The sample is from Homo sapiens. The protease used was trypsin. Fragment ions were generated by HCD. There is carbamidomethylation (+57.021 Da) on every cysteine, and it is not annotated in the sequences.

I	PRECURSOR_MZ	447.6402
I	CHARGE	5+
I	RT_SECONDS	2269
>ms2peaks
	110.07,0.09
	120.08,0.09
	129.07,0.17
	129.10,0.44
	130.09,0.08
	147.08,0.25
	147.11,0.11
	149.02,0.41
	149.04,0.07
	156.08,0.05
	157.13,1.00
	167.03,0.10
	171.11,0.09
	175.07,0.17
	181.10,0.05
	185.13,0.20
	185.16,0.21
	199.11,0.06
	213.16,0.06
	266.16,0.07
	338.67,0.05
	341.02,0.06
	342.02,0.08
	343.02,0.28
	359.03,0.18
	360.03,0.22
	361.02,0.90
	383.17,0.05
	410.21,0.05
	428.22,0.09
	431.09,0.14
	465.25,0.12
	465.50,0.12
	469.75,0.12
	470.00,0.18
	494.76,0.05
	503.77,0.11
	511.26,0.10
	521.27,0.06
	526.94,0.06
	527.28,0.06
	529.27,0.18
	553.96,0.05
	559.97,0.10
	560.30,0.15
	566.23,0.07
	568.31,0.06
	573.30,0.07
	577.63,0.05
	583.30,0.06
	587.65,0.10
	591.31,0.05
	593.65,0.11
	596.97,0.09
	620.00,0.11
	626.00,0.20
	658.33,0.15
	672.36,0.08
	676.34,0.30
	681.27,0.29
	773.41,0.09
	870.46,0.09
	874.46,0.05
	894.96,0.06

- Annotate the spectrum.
  imm(H) 110.07, imm(F) 120.08, y1-H2O+ 129.10, y1-NH3+ 130.09, y1+ 147.11, a2+ 157.13, b2+ 185.13, y2-H2O+ 266.16, y6++ 338.67, internal TGSH 383.17, y4-H2O+ 410.21, y4+ 428.22, y9-H2O++ 494.76, y9++ 503.77, y5-H2O+ 511.26, y14+++ 526.94, y14+++ iso1 527.28, y5+ 529.27, y15+++ 559.97, y15+++ iso1 560.30, y16+++ 593.65, y17+++ 626.00, y6-H2O+ 658.33, y6+ 676.34

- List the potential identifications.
  AISSPTVSRLTDTTKFTGSHK
Probability: 0.99

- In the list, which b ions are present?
  b2.

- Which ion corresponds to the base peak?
  The peak at m/z 157.13 is the ion a2+, which here means the first 2 residues (AI), charge 1+, minus CO.

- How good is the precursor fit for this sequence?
  The error is -2.5 ppm relative to the theoretical m/z of 447.6413.